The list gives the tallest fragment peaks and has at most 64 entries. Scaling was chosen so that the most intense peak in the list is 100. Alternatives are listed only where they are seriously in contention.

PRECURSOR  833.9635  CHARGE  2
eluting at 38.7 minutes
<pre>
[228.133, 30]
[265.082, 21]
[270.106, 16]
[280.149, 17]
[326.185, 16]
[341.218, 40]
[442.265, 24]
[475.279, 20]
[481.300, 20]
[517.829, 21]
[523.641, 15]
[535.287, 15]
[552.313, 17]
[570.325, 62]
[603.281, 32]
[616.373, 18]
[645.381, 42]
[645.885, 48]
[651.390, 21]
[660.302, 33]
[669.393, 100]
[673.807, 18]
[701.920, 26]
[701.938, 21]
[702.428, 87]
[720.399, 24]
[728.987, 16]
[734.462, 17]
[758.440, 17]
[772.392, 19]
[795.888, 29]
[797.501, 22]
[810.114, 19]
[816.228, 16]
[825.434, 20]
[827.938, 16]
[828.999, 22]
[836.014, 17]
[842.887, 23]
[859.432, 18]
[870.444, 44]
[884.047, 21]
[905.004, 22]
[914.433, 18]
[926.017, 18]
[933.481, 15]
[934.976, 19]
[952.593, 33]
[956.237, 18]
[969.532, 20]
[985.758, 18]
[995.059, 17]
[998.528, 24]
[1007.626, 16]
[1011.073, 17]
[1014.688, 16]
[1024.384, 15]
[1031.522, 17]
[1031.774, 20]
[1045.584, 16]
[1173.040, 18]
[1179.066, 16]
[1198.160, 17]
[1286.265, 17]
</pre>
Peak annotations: y2 (265.082); y5 (603.281); y6 (660.302); y8 (870.444); y9 (998.528); y13++ (720.399); b2 (228.133); b3 (341.218); b4 (442.265); b5 (570.325); b6 (669.393); b9 (1007.626); b12++ (645.381); b13++ (701.920); b5-H2O (552.313); b6-H2O (651.390); b14-H2O++ (758.440); b12++ isotope (645.885)
Suggested sequence: NILTQVKPLGPQLMD (confidence 0.99)
Molecular formula: C74H127N19O22S; Calculated mass: 1665.9124 Da; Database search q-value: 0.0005; Source protein: Corneodesmosin (Cdsn, Q7TPC1); Position in protein: 529-543; Measured neutral mass: 1665.912 Da

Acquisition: This sample is of Mus musculus origin. Sample details: material: plasma; extract: endogenous peptide extract. Was there a digestion step? No, the peptides were measured without protease treatment. Measured on timsTOF HT.